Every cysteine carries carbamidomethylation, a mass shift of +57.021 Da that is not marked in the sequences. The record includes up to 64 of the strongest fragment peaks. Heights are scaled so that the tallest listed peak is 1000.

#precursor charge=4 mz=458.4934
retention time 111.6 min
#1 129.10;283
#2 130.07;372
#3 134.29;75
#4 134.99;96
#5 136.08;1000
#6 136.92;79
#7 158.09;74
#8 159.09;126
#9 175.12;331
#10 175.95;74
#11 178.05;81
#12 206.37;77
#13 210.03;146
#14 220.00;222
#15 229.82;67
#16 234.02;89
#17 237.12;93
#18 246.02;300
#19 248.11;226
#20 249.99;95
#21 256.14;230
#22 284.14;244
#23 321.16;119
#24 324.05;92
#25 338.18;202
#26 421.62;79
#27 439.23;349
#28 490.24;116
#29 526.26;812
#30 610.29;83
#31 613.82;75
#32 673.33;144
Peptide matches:
1. KLDKNIPWYFSTYR | strong
Mods: none; Monoisotopic mass: 1829.9465 Da; Precursor error: -1.1 ppm; Explained intensity: 56%; From protein: Uncharacterized protein (LtaPh_3032700, A0A640KMK1); Position in protein: 35-48; Taxon: Leishmania tarentolae; Measured neutral mass: 1829.944 Da; Order not shown by the fragments: K1-Y9
Fragment ions: immonium Y 136.08, y1-NH3 158.09, immonium W 159.09, y1 175.12, internal-PW-CO 256.14, internal-PW 284.14, y2-NH3 321.16, y2 338.18, y3 439.23, y4 526.26, y5 673.33

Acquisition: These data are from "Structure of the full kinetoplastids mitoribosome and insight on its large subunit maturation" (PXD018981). Organisms in this study: Leishmania tarentolae and Trypanosoma cruzi cruzi. Cleaved with trypsin. Fragmentation was carried out by HCD, with Q Exactive as the instrument.